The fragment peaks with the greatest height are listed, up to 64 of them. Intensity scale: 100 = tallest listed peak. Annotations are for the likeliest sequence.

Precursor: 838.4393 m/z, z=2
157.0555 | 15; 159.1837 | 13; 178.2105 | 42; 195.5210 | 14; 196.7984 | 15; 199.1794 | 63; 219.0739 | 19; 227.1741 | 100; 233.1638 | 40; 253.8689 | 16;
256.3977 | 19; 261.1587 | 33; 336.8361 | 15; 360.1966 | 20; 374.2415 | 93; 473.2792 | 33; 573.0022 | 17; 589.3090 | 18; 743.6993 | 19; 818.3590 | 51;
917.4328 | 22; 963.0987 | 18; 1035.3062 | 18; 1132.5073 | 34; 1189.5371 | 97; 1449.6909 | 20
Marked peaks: 360.20 y3; 473.28 y4; 818.36 y7; 917.43 y8; 1132.51 y10; 1189.54 y11; 1449.69 y13; 227.17 b2; 374.24 b3; 199.18 a2; 233.16 internal IF-CO; 261.16 internal IF
Candidates, best first: {"IIFLGSQVDDDIANR": "99%"}
PTMs: none; Chemical formula: C73H118N20O25; Precursor error: +3.8 ppm; Share of listed intensity explained: 70%; Bond coverage: 8 of 14; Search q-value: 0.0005; From protein: ATP-dependent Clp protease proteolytic subunit (clpP, A0R198); Position in protein: 26-40; Organism: Mycolicibacterium smegmatis; Neutral mass: 1674.864 Da; Stretches of unproven order: S6-Q7, A13-R15

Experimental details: The analysed material came from Mycolicibacterium smegmatis. Sample details: material: cells; genotype: CarD-FLAG; treatment: anhydrotetracycline induction; dose: 1 ng/mL anhydrotetracycline; time: stationary phase (24 h); medium: Middlebrook 7H9 with 0.2% glycerol and 0.05% Tween 80; extract: anti-FLAG immunoprecipitation eluate. Proteins were digested with trypsin. Acquisition details: instrument Orbitrap Fusion Lumos, fragmentation HCD.